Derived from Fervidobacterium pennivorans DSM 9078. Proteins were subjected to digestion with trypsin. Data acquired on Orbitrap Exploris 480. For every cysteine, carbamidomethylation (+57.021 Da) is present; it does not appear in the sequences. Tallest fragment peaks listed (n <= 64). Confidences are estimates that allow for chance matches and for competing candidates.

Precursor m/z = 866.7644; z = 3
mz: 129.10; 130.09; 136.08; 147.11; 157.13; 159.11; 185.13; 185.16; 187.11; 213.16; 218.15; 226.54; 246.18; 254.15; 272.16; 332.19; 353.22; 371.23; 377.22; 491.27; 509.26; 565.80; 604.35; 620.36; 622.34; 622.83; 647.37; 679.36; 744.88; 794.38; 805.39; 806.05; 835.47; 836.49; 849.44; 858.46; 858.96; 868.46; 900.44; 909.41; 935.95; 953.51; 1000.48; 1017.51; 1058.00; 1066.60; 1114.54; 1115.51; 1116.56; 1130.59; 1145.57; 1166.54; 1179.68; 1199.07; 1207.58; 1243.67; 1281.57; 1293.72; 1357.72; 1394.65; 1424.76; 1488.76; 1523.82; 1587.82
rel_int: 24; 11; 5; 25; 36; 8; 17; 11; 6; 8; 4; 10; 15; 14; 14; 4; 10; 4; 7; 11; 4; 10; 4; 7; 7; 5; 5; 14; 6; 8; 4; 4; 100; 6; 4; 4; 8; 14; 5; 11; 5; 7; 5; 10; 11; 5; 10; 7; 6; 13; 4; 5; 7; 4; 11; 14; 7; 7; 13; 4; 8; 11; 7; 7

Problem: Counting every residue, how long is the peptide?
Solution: 23 residues in total.

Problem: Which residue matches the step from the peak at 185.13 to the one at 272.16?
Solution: The step is 87.03; serine (S) has residue mass 87.03 and matches it.

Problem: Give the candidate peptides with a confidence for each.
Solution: AISVIDEAKNYIDEKDYNNANAK [almost certain]

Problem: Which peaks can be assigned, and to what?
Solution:
m/z 157.13: a2+
m/z 147.11: y1+
m/z 129.10: y1-H2O+
m/z 185.13: b2+
m/z 254.15: b3-H2O+
m/z 272.16: b3+
m/z 1058.00: y18++
m/z 909.41: y8+
m/z 1207.58: y21++
m/z 130.09: y1-NH3+
m/z 353.22: b4-H2O+
m/z 1114.54: y19++
m/z 794.38: y7+
m/z 1281.57: y11+
m/z 1000.48: y17++
m/z 1166.54: y10+
m/z 136.08: imm(Y)
m/z 900.44: y15++
m/z 935.95: y16++
m/z 371.23: b4+
m/z 805.39: y21+++
m/z 332.19: y3+
m/z 1394.65: y12+
m/z 1199.07: y21-NH3++
m/z 218.15: y2+